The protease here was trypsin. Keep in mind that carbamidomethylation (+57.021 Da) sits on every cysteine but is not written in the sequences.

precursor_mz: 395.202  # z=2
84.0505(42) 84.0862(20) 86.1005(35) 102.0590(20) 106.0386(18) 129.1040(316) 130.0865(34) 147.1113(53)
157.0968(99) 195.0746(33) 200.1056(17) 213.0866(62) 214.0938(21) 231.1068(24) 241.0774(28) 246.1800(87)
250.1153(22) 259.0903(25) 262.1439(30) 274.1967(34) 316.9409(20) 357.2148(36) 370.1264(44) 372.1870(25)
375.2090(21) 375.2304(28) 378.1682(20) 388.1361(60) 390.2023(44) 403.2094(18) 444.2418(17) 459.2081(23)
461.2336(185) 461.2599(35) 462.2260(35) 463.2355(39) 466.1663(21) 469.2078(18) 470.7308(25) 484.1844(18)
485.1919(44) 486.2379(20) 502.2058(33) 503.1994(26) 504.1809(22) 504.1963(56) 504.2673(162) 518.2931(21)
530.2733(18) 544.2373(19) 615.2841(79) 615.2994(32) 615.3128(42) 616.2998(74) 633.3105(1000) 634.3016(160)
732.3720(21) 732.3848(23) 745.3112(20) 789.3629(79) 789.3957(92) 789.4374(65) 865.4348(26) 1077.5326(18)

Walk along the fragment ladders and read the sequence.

A precursor at m/z 395.202 with charge 2+ means a neutral mass of 788.389 Da.

Start at 19.018 (water plus a proton) and follow the y series from the C-terminus:
y1 147.1113: +128.0935 = K
y2 246.1800: +99.0687 = V
y3 375.2304: +129.0504 = E
y4 504.2673: +129.0369 = E
y5 633.3105: +129.0432 = E
y6 732.3720: +99.0615 = V
From the final y ion to the full peptide (MH+): 57.02 = G

Assigned peptide GVEEEVK, theoretical mass 788.392 Da.

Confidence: 99%
Peak identities: 129.1040 a2; 130.0865 y1-NH3; 147.1113 y1; 157.0968 b2; 246.1800 y2; 259.0903 internal EE; 357.2148 y3-H2O; 370.1264 internal EEE-H2O; 375.2304 y3; 388.1361 internal EEE; 504.2673 y4; 615.2994 y5-H2O; 633.3105 y5; 732.3720 y6; 789.3957 precursor